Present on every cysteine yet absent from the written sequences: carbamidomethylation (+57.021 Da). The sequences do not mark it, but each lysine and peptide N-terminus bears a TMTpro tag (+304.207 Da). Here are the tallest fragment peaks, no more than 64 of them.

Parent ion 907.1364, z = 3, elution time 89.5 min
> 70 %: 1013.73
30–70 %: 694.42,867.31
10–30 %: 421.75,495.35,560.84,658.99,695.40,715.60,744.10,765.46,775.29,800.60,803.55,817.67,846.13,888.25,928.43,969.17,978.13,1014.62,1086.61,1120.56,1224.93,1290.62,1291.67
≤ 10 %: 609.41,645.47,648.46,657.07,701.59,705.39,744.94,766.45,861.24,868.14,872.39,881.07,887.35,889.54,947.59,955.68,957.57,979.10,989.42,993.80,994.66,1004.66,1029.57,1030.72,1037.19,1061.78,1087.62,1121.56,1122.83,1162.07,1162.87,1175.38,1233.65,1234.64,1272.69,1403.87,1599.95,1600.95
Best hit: LN(deam)DGHFMPVLGFGTYAPPEVPR
Estimated confidence: good
Mods: deamidation on N2
Molecular formula: C120[13C]7H188N28[15N]2O34S
Calculated mass: 2718.3800 Da
Intensity explained: 74%
Bonds covered: 15 of 21
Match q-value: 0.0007
Neutral mass: 2718.387 Da
Annotation: 421.75: b5^2+ | 495.35: b6^2+ | 560.84: b7^2+ | 648.46: b3 | 658.99: b9^2+ | 694.42: y6 | 695.40: y6 M+1 | 705.39: b4 | 715.60: b10^2+ | 744.10: b11^2+ | 765.46: y7 | 766.45: y7 M+1 | 800.60: y15^2+ | 817.67: b12^2+ | 846.13: b13^2+ | 928.43: y8 | 969.17: b15-18^2+ | 978.13: b15^2+ | 989.42: b6 | 1004.66: b16-18^2+ | 1013.73: b16^2+ | 1029.57: y9 | 1030.72: y9 M+1 | 1086.61: y10 | 1087.62: y10 M+1 | 1120.56: b7 | 1121.56: b7 M+1 | 1175.38: b19^2+ | 1224.93: b20^2+ | 1233.65: y11 | 1234.64: y11 M+1 | 1272.69: y12-18 | 1290.62: y12 | 1291.67: y12 M+1 | 1403.87: y13 | 1599.95: y15 | 1600.95: y15 M+1

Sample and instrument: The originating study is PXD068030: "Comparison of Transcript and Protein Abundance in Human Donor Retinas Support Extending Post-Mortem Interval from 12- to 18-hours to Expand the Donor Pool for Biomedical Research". Source organism: Homo sapiens. Sample conditions: material: retina (macular punch inferior to fovea); mixed in multiplex: post-mortem interval 12 h and 18 h, 7 donors; fraction: high pH fraction 30% acetonitrile. Protease for the digest: trypsin. Spectra were acquired by CID fragmentation; the instrument was Orbitrap Eclipse. MS2 resolution: low (0.5 m/z tolerance).